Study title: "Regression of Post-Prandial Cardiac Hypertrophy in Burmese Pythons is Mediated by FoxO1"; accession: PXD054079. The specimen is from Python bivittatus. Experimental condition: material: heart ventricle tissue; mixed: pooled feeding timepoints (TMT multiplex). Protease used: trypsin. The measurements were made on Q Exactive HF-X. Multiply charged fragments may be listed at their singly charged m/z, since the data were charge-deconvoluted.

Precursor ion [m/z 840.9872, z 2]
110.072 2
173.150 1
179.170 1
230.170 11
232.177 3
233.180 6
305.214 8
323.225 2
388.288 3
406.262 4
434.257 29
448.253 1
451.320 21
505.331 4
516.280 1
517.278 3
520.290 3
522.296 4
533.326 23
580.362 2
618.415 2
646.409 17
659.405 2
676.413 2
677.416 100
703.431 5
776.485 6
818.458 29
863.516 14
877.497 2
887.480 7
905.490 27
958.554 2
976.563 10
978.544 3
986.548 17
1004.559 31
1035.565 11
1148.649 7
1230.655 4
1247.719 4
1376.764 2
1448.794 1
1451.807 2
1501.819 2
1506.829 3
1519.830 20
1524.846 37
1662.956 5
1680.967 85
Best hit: [+304.2071]-EVLGDSVPEK[+304.2071]
Confidence in the match: almost certain
Mods: a TMTpro tag on the N-terminus and a TMTpro tag on K10
Molecular formula: C62[13C]14H127N13[15N]4O24
Calculated monoisotopic mass: 1679.9591 Da
Intensity explained: 80%
Bond coverage: 9 of 9
Source protein: HBS1-like protein (HBS1L, A0A9F2NW77)
Position in protein: 91-100
Residues the ladder does not order: none
Assignments: cleaved tag = 305.214, a1 = 406.262, b1 = 434.257, y1 = 451.320, a2 = 505.331, b2 = 533.326, y2 = 580.362, a3 = 618.415, b3 = 646.409, y3-H2O = 659.405, y3 = 677.416, b4 = 703.431, y4 = 776.485, b5 = 818.458, y5 = 863.516, a6 = 877.497, b6-H2O = 887.480, b6 = 905.490, a7 = 976.563, y6 = 978.544, b7-H2O = 986.548, b7 = 1004.559, y7 = 1035.565, y8 = 1148.649, b9 = 1230.655, y9 = 1247.719, precursor = 1680.967